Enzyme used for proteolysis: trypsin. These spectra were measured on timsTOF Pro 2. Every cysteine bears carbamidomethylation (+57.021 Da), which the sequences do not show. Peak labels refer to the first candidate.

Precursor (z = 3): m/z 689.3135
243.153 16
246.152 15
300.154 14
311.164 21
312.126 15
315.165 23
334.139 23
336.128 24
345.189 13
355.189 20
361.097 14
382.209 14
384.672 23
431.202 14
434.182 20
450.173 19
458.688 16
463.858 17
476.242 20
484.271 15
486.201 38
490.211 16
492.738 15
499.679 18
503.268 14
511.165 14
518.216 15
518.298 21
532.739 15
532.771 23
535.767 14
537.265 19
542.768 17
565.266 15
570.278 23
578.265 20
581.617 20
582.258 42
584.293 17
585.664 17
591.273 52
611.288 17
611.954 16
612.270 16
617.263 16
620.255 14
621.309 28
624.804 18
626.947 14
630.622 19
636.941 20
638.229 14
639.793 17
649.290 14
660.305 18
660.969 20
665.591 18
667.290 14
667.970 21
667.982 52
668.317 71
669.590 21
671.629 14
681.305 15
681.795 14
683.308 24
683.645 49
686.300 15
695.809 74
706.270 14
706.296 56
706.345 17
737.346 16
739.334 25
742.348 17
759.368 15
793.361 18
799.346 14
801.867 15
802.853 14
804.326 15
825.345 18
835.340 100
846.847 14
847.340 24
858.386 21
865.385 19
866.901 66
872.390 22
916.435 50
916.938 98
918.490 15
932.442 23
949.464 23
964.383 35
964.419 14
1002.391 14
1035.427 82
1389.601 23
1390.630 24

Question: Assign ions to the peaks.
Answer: 246.15: y_2, 591.27: y_5, 706.30: y_6, 835.34: y_7, 964.38: y_8, 1035.43: y_9, 518.22: y_9 2+, 582.26: y_10 2+, 1389.60: y_12, 759.37: y_13 2+, 866.90: y_15 2+, 578.27: y_15 3+, 916.44: y_16 2+, 611.29: y_16 3+, 334.14: b_3, 686.30: y_12-H2O 2+, 858.39: y_15-NH3 2+, 660.31: b_6-NH3, 542.77: b_10-H2O 2+, 667.98: parent-CH4SO 3+, 683.31: parent-H2O 3+, 683.65: parent-NH3 3+, 315.17: VNT internal, 668.32: parent-CH4SO 3+ 13C, 916.94: y_16 2+ 13C

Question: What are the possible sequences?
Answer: SM[Oxidation]VNTKPEKAEEDSEEAR [confident, 99%]